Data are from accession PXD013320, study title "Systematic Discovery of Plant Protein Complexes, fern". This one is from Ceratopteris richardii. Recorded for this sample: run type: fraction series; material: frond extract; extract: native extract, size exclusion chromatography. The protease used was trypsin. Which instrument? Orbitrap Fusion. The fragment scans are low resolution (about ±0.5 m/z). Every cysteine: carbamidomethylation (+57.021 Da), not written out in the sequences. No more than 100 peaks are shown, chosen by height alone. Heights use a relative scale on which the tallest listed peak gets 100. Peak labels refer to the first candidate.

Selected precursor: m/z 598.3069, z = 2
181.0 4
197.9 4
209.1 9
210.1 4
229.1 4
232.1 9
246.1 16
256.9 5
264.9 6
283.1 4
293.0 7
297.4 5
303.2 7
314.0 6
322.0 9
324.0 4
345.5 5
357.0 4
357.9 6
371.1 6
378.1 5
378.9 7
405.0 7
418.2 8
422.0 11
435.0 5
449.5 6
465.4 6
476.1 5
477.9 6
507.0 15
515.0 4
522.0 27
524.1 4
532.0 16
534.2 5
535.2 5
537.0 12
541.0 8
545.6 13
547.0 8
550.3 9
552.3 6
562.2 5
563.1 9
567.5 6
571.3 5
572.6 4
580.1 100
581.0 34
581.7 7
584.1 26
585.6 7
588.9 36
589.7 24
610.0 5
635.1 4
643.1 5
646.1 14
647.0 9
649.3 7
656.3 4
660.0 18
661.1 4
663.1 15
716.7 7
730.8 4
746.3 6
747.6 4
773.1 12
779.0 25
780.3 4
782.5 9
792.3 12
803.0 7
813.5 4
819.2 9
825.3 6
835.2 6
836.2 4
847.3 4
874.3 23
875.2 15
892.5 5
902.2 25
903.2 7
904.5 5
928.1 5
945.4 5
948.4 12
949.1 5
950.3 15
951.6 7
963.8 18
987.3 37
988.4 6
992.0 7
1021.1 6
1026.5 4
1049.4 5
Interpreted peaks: 246.1 [y2], 418.2 [y4], 547.0 [y5], 646.1 [y6], 874.3 [y8], 987.3 [y9], 209.1 [b2], 322.0 [b3], 550.3 [b5], 649.3 [b6], 835.2 [b8], 950.3 [b9], 532.0 [b5-H2O], 181.0 [a2], 588.9 [p-H2O^2], 836.2 [b8 M+1], 875.2 [y8 M+1], 988.4 [y9 M+1]
Proposed peptide: AHLEVVEGDAR (very strong, 99%)
Mods: none
Chemical formula: C50H82N16O18
Calculated monoisotopic mass: 1194.5993 Da
Matched intensity: 24%
Bond coverage: 7 of 10
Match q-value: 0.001
Protein: Phosphoadenosine phosphosulphate reductase domain-containing protein (KP509_13G069400, A0A8T2TIT6)
Protein positions: 241-251
Protein's organism: Ceratopteris richardii